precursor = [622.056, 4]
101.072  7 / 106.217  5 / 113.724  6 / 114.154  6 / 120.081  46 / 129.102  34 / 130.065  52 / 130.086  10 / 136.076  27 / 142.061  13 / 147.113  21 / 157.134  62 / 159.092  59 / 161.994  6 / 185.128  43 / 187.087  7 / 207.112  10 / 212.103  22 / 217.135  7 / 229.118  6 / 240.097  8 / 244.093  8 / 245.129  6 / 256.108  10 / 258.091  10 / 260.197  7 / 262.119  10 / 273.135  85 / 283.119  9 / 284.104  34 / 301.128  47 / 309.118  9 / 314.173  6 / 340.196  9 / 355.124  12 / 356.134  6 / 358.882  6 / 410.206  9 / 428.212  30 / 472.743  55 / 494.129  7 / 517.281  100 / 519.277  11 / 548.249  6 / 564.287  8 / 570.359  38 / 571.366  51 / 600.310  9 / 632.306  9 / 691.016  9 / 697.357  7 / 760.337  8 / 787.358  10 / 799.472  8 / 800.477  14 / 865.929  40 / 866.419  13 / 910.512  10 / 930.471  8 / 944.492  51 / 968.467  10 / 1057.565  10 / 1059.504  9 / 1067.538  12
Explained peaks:
ion	m/z
y4	517.281
a2	273.135
internal-AL-CO	157.134
imm W	159.092
y8^2+	472.743
y8	944.492
b2	301.128
imm F	120.081
internal-AL	185.128
y15^2+	865.929
b2-NH3	284.104
y1-H2O	129.102
internal-DQAL	428.212
internal-NP	212.103
y1	147.113
y1-NH3	130.086
internal-PC(+57.02)	258.091
y5	632.306
y9	1059.504
internal-PNK	340.196
b2-H2O	283.119
internal-DQ	244.093
y2	260.197
internal-PF-CO	217.135
imm Q	101.072
internal-PF	245.129
internal-LD	229.118
b9-H2O^2+	548.249
Suggested sequence: NWNPNKPFDQALDPSKDPC(+57.02)LK picked at isotope +1 - highly likely
Mods: carbamidomethylation on C19; Monoisotopic mass: 2483.1903 Da; Intensity explained: 65%; Bonds covered: 8 of 20; Protein: Testican-1 (SPOCK1, Q08629); Location: 68-88; Taxon: Homo sapiens; Measured neutral mass: 2484.195 Da (M+1 peak)

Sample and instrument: This one is from Homo sapiens. Sample conditions: material: cerebrospinal fluid; method: label-free nanoLC-MS/MS, Q Exactive DDA Top12. Ion dissociation was performed by HCD.